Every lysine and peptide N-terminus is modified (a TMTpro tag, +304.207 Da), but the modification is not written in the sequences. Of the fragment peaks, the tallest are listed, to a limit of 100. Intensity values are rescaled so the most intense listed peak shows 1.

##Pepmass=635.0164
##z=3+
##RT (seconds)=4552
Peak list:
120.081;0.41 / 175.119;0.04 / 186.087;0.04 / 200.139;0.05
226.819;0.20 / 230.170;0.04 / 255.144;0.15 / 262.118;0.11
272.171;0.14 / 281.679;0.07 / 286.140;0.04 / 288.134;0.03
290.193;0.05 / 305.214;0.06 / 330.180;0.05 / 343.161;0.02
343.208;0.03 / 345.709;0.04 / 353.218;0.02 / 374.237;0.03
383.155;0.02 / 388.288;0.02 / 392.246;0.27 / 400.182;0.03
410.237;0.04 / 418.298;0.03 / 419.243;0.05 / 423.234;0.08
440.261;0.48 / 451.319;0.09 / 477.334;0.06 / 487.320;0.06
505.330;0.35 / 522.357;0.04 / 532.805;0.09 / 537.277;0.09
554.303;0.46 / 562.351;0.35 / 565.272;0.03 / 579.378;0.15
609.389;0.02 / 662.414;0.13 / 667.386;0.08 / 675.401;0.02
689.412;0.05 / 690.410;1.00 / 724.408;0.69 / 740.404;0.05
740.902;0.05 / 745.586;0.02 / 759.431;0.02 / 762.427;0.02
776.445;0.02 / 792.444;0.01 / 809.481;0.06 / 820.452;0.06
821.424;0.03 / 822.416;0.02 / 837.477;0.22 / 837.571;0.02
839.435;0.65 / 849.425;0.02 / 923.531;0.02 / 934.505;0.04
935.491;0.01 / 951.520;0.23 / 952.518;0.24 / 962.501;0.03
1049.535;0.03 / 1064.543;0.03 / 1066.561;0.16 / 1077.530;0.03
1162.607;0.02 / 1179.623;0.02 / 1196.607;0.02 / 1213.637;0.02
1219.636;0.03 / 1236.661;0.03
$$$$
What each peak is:
  120.081 Imm-F
  175.119 y1
  186.087 int GQ
  255.144 y2-NH3
  262.118 int FN
  272.171 y2
  286.140 int LDG
  305.214 whole tag
  343.161 int NLD
  343.208 y3
  392.246 b1
  400.182 int NLDG
  423.234 y4-NH3
  440.261 y4
  477.334 a2
  487.320 b2-H2O
  505.330 b2
  537.277 y5-NH3
  554.303 y5
  562.351 b3
  662.414 a4
  667.386 y6
  690.410 b4
  724.408 y7
  809.481 a5
  820.452 b5-NH3
  821.424 y8-H2O
  822.416 y8-NH3
  837.477 b5
  839.435 y8
  923.531 a6
  935.491 y9-NH3
  951.520 b6
  952.518 y9
  1049.535 y10-NH3
  1066.561 y10
  1162.607 b8-NH3
  1179.623 b8
  1196.607 y11-NH3
  1213.637 y11
  1219.636 b9-NH3
  1236.661 b9
Plausible peptides:
1) SLGQFNLDGINPAPR (99%)
Theoretical neutral mass: 1902.0284 Da | Precursor error: -0.5 ppm | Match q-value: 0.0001 | Stretches of unproven order: none

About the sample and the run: The protease used was trypsin. The instrument was Orbitrap Fusion Lumos.